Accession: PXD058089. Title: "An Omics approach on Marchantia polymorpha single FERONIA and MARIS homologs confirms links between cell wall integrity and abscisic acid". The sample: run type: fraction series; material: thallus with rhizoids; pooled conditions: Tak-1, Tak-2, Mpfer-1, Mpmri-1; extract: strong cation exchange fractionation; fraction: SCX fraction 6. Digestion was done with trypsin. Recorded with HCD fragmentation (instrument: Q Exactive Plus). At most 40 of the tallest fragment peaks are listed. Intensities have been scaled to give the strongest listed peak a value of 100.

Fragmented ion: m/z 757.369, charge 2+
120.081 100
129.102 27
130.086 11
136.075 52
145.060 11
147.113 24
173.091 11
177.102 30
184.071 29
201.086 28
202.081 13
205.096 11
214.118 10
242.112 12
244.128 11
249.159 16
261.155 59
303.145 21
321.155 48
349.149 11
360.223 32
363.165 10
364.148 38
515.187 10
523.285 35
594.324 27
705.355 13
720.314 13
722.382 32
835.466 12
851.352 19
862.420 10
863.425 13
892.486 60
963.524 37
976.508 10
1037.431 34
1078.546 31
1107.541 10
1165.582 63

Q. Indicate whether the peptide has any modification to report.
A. No modification to report.

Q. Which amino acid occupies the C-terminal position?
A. That is lysine (K).

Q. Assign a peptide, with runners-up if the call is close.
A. GSGFSDAGIQAYVNK - high

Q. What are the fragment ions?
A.
y1 147.113
y2 261.155
y3 360.223
y4 523.285
y5 594.324
y6 722.382
y7 835.466
y8 892.486
y9 963.524
y10 1078.546
y11 1165.582
b2 145.060
b3 202.081
b4 349.149
y1-H2O 129.102
y1-NH3 130.086
y2-NH3 244.128
y6-NH3 705.355
b3-H2O 184.071
a4 321.155
GF-CO internal 177.102
GF internal 205.096
VN internal 214.118
QAY internal 363.165
imm(F) 120.081
imm(Y) 136.075
Likely co-fragmented peptide: AEYIWMDGQEGSK [z=2] - b2 201.086, b3 364.148, y7 720.314, y8 851.352, y9 1037.431